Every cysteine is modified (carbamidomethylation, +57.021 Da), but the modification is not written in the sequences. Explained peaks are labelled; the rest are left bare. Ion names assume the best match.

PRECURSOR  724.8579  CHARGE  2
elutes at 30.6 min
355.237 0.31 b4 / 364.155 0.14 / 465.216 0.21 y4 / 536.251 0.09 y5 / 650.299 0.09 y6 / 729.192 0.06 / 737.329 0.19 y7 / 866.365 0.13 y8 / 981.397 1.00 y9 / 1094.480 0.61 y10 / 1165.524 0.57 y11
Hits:
1. GILAIDESNATCGK [very high, 99%]
PTMs: only the fixed ones | Molecular formula: C59H101N17O23S | Calculated monoisotopic mass: 1447.6977 Da | Precursor error: +2.5 ppm | Matched intensity: 94% | Bond coverage: 8 of 13 | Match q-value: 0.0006 | Neutral mass: 1447.701 Da | Residues whose order the peaks leave open: G1-L3, T11-K14

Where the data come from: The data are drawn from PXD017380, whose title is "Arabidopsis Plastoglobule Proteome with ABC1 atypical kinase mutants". Sample source (organism): Arabidopsis thaliana. The sample: strain: Col-0; time: 2.5 weeks growth; medium: soil, 16 hour photoperiod. Peptides were generated by digestion with trypsin. Source instrument: Q Exactive.